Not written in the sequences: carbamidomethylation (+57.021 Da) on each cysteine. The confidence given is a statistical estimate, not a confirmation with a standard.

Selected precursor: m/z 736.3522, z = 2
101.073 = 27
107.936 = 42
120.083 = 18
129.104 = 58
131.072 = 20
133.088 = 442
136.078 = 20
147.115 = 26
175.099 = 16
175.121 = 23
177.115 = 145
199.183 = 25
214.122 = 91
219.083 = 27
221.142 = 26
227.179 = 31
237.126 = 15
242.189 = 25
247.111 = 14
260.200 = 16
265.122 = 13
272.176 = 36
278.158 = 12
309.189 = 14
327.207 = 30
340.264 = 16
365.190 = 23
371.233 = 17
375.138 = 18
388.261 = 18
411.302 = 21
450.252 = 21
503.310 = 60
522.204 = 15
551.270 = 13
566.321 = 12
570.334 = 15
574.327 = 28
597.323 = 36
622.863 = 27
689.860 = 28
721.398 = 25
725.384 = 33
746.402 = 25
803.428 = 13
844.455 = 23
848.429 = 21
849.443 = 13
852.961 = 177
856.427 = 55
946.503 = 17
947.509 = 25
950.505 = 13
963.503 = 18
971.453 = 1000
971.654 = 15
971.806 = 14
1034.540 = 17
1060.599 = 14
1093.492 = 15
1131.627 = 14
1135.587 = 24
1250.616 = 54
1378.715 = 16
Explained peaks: 147.115 (y1), 950.505 (y8), 136.078 (Imm-Y)
Best candidate: DDQYYNILENGK
Conf.: about even

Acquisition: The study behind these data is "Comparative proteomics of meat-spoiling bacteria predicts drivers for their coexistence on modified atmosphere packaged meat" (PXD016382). Sample conditions: material: bacterial cells; medium: meat simulation medium; time: exponential growth phase. Peptides were generated by digestion with trypsin. Acquisition: HCD on Q Exactive HF-X.